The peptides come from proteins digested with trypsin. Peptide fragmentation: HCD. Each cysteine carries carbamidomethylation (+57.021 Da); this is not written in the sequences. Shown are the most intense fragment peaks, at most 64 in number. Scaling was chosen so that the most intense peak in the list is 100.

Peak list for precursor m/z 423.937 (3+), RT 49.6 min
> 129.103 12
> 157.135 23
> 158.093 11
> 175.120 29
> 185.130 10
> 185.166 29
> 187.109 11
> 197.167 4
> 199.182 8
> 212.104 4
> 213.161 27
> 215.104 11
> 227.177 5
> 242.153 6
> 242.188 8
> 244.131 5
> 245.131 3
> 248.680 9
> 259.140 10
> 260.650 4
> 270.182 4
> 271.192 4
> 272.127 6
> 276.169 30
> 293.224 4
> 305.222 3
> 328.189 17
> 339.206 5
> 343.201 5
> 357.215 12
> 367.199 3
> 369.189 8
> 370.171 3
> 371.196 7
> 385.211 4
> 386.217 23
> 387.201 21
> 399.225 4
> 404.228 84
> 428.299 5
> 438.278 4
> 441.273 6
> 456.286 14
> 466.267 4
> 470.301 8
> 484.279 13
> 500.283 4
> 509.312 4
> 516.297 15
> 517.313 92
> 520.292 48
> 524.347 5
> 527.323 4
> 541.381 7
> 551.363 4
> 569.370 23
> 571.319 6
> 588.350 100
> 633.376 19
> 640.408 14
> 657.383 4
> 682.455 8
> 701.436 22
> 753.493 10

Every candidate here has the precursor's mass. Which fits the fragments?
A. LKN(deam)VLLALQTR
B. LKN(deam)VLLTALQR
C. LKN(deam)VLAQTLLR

A, that is, LKN(deam)VLLALQTR. Series b and y, matched ions: 12 for A, 8 for B and 7 for C.

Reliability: 99%
Peak identities: {"588.350": "y5", "517.313": "y4", "404.228": "y3", "276.169": "y2", "175.120": "y1", "185.166": "internal-VL-CO", "213.161": "internal-VL", "569.370": "b5", "386.217": "y3-H2O", "157.135": "internal-LA-CO", "701.436": "y6", "387.201": "y3-NH3", "328.189": "internal-N(deam)VL", "456.286": "b4", "357.215": "b3", "187.109": "internal-N(deam)V-CO", "158.093": "y1-NH3", "215.104": "internal-N(deam)V", "753.493": "b7", "259.140": "y2-NH3", "185.130": "internal-LA", "682.455": "b6", "199.182": "internal-LL-CO", "242.188": "b2", "571.319": "y5-NH3", "242.153": "internal-LQ", "441.273": "internal-N(deam)VLL", "244.131": "internal-KN(deam)", "339.206": "b3-H2O", "227.177": "internal-LL", "343.201": "internal-KN(deam)V", "500.283": "y4-NH3", "551.363": "b5-H2O", "438.278": "b4-H2O"}